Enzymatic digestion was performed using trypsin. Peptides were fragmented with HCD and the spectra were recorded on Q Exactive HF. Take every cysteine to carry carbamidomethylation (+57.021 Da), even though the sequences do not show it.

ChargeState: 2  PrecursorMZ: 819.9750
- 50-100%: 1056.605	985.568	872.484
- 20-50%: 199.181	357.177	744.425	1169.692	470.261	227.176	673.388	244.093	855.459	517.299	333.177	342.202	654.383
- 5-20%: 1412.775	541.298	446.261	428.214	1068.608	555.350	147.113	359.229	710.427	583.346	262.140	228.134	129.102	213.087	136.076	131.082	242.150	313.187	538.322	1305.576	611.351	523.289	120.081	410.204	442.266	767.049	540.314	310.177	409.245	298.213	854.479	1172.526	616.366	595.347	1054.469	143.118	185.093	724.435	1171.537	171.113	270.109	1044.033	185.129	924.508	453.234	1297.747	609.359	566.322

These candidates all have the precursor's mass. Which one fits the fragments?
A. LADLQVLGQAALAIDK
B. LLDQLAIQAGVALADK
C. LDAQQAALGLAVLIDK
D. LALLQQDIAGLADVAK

Option B. The b and y ions that match come to 5 for A, 19 for B, 3 for C and 6 for D.

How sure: 0.99
Assignments:
y1	147.11
y2	262.14
y3	333.18
y4	446.26
y5	517.30
y6	616.37
y7	673.39
y8	744.43
y9	872.48
y10	985.57
y11	1056.61
y12	1169.69
y13	1297.75
y14	1412.78
b2	227.18
b3	342.20
b4	470.26
b5	583.35
b6	654.38
y1-18	129.10
y9-18	854.48
y9-17	855.46
b4-17	453.23
b5-17	566.32
a2	199.18
a4	442.27
a5	555.35
VA-28 internal	143.12
VA internal	171.11
LA internal	185.13
AGV internal	228.13
QL internal	242.15
DQ internal	244.09
LAI internal	298.21
QLA internal	313.19
LDQ internal	357.18
DQLA internal	428.21